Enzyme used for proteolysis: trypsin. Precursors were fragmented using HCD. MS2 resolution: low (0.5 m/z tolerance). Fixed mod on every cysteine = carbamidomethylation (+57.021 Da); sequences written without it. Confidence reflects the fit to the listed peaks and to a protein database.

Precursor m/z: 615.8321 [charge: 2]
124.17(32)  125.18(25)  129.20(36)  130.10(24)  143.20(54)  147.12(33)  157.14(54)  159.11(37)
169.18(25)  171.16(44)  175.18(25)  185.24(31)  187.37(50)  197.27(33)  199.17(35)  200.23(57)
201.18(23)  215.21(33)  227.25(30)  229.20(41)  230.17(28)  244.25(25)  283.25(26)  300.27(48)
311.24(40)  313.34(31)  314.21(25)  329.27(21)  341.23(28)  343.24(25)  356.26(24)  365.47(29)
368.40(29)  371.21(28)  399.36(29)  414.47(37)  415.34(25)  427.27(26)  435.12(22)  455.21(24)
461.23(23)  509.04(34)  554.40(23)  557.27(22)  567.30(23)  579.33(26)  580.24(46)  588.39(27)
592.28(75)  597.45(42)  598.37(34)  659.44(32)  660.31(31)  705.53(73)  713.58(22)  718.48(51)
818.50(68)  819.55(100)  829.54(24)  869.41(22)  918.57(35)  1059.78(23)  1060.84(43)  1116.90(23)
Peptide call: AVELLLGSEDGK - high
Calculated mass: 1229.6503 Da
Matched intensity: 21%
Protein: Phosphoribosylformylglycinamidine synthase subunit PurQ (purQ, Q9RXT3)
Location: 199-210
Measured neutral mass: 1229.650 Da
Residues the ladder does not order: A1-V2, G7-G11
Annotated peaks: y1-H2O = 129.20; a2 = 143.20; y1 = 147.12; b2 = 171.16; b3 = 300.27; y6 = 592.28; y7 = 705.53; y8 = 818.50; y10 = 1060.84